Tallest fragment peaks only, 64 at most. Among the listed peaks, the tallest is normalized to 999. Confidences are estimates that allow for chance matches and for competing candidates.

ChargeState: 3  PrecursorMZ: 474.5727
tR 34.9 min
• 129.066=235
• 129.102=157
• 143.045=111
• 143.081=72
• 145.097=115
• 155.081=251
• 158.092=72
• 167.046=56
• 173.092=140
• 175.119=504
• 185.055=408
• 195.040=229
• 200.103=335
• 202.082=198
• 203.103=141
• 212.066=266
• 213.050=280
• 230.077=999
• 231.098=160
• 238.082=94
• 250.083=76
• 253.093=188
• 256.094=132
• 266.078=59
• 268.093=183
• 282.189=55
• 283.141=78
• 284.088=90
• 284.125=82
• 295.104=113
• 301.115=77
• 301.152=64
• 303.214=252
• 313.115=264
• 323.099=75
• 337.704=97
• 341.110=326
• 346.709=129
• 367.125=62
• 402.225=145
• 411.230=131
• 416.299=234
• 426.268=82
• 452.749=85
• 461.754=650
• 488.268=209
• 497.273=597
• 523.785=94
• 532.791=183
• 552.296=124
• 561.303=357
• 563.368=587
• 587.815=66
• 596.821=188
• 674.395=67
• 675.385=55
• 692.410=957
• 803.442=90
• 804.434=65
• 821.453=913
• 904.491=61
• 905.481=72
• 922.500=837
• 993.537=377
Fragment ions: y1 = 175.119, y2 = 303.214, y3 = 416.299, y4 = 563.368, y4^2+ = 282.189, y5 = 692.410, y5^2+ = 346.709, y6 = 821.453, y6^2+ = 411.230, y7 = 922.500, y7^2+ = 461.754, y8 = 993.537, y8^2+ = 497.273, y9^2+ = 532.791, y10^2+ = 561.303, y11^2+ = 596.821, b2 = 230.077, b3 = 301.115, y1-NH3 = 158.092, y5-H2O = 674.395, y5-NH3 = 675.385, y5-H2O^2+ = 337.704, y6-H2O = 803.442, y6-NH3 = 804.434, y6-H2O^2+ = 402.225, y7-H2O = 904.491, y7-NH3 = 905.481, y7-H2O^2+ = 452.749, y8-H2O^2+ = 488.268, y9-H2O^2+ = 523.785, y10-H2O^2+ = 552.296, y11-H2O^2+ = 587.815, b2-H2O = 212.066, b2-NH3 = 213.050, b3-NH3 = 284.088, b4-NH3 = 341.110, a2 = 202.082, internal AG = 129.066, internal AA = 143.081, internal AT-CO = 145.097, internal AT-H2O = 155.081, internal AT = 173.092, internal AGA = 200.103, internal TE-CO = 203.103, internal TE = 231.098, internal GAAT = 301.152
Possible sequences:
1) DNAGAATEEFIKR, confident, 99%
Mods: none | Chemical formula: C60H96N18O22 | Monoisotopic mass: 1420.6947 Da | Precursor error: +1.1 ppm | Intensity explained: 83% | Bond coverage: 11 of 12 | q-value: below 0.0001 | From protein: Fructose-bisphosphate aldolase C (Aldoc, P05063) | Residues: 319-331 | Organism: Mus musculus | Observed mass: 1420.696 Da

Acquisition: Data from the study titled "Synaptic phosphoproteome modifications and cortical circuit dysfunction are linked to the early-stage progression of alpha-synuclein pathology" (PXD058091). Species of origin: Mus musculus. Experimental condition: strain: C57; material: sensorimotor cortex homogenate; treatment: alpha-synuclein preformed fibrils; time: 3 months post-injection; extract: phosphopeptide enrichment (PolyMAC). Digestion was done with trypsin. Acquired on Orbitrap Fusion Lumos with HCD.